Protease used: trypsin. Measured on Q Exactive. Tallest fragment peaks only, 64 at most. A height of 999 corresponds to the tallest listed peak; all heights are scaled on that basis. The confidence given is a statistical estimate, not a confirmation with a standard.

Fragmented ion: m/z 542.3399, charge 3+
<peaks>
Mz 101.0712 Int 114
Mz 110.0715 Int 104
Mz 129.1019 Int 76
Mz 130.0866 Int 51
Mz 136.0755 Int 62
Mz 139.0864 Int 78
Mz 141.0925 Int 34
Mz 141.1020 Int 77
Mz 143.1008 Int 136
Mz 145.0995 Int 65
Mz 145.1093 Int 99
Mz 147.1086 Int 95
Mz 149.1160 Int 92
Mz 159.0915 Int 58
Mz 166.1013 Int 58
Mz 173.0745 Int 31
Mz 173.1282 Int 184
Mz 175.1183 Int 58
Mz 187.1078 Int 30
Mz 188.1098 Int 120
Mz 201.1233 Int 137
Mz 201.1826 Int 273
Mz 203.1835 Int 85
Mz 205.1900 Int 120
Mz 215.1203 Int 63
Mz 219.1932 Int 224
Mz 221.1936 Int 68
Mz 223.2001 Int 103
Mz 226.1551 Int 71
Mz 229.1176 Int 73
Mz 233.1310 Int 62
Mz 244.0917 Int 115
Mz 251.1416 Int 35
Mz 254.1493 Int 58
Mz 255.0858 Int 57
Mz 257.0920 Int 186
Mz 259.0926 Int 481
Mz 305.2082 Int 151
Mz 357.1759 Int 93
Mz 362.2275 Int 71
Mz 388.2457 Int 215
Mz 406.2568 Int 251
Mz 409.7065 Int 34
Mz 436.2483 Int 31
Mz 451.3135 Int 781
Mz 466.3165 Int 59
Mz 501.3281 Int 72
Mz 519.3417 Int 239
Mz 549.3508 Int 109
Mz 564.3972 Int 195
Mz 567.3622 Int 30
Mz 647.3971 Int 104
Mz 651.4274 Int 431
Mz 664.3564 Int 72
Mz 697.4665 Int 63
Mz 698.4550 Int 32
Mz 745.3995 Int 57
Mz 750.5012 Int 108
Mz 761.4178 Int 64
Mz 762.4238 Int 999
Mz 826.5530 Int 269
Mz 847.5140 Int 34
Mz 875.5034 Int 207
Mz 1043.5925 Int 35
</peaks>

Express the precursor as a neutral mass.
1623.998 Da, obtained as 3 × (m/z − 1.00728).

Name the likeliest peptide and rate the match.
[iTRAQ8plex]-TIQDLVSLK[iTRAQ8plex]
ID confidence: very high, 99%

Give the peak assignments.
101.0712 → imm. Q
173.1282 → int. SL-CO
187.1078 → int. VS
201.1233 → int. SL
229.1176 → int. DL
244.0917 → int. QD
305.2082 → intact tag
357.1759 → int. IQD
406.2568 → b1
451.3135 → y1
501.3281 → b2-H2O
519.3417 → b2
564.3972 → y2
647.3971 → b3
651.4274 → y3
745.3995 → b4-NH3
750.5012 → y4
762.4238 → b4
847.5140 → a5
875.5034 → b5
1043.5925 → b7-H2O